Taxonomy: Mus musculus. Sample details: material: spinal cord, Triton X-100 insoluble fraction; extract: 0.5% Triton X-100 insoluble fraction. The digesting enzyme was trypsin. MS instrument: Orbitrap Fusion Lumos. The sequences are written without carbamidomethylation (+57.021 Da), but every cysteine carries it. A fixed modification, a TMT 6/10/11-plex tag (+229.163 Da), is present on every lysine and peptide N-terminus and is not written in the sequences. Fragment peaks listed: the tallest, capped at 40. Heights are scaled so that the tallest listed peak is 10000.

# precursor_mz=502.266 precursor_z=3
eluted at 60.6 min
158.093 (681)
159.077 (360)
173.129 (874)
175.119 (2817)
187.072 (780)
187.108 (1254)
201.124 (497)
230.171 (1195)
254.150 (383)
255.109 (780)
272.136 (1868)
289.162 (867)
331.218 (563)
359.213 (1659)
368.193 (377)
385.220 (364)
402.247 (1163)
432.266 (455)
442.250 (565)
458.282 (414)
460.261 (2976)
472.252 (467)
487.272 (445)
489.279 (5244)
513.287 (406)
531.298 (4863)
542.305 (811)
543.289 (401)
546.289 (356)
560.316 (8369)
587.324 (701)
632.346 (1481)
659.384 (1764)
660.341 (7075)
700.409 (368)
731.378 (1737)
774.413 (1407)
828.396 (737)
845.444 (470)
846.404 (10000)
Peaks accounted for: [(175.119, "y1"), (289.162, "y2"), (402.247, "y3"), (489.279, "y4"), (560.316, "y5"), (659.384, "y6"), (774.413, "y7"), (845.444, "y8"), (359.213, "b1"), (460.261, "b2"), (531.298, "b3"), (660.341, "b4"), (731.378, "b5"), (846.404, "b6"), (158.093, "y1-NH3"), (272.136, "y2-NH3"), (385.220, "y3-NH3"), (472.252, "y4-NH3"), (542.305, "y5-H2O"), (543.289, "y5-NH3"), (442.250, "b2-H2O"), (513.287, "b3-H2O"), (828.396, "b6-H2O"), (331.218, "a1"), (432.266, "a2"), (632.346, "a4"), (159.077, "int AS"), (173.129, "int SL-CO"), (187.072, "int AD"), (201.124, "int SL"), (230.171, "cleaved tag")]
Putative peptide: ETAEADVASLNR
Certainty: near certain
Modified residues: only the fixed ones
Elemental formula: C59[13C]4H106N17[15N]O24
Theoretical neutral mass: 1503.7732 Da
Share of listed intensity explained: 93%
Bond coverage: 11 of 11
From protein: Tropomyosin 1, alpha (Tpm1, E9Q455)
Protein positions: 43-54
Species: Mus musculus
Measured neutral mass: 1503.776 Da
Residues whose order the peaks leave open: none